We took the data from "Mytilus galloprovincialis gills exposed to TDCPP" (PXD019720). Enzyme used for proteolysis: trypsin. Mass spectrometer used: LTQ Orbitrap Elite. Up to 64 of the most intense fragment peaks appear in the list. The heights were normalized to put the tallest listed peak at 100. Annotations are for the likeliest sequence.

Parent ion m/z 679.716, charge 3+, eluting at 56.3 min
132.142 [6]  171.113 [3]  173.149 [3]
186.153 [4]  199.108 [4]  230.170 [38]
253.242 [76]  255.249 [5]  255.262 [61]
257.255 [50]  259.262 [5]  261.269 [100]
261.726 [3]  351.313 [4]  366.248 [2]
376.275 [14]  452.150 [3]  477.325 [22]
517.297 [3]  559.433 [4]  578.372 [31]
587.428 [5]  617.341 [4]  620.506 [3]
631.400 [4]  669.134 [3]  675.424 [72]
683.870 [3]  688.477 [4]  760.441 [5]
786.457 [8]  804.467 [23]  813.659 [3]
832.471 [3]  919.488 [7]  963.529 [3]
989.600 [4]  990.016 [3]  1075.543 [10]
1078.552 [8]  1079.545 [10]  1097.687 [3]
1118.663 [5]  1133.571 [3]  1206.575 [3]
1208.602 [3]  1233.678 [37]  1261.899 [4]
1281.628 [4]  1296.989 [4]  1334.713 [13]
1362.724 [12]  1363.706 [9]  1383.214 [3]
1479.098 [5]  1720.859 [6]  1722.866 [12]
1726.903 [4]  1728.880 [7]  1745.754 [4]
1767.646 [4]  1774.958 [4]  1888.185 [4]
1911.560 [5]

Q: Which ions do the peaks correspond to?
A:
- y1, 376.28
- y2, 477.33
- y3, 578.37
- y4, 675.42
- y5, 804.47
- y6, 919.49
- b1, 587.43
- b2, 688.48
- b5, 989.60
- b6, 1118.66
- b7, 1233.68
- b7++, 617.34
- b8, 1362.72
- y5-H2O, 786.46
- a1, 559.43
- a8, 1334.71
- intact tag, 230.17

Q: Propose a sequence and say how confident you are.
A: [+229.1629]-K[+229.1629]TTEAEDEPTTK[+229.1629] (99%)

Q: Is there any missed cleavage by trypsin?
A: The chain stayed uncut after K1, which makes 1.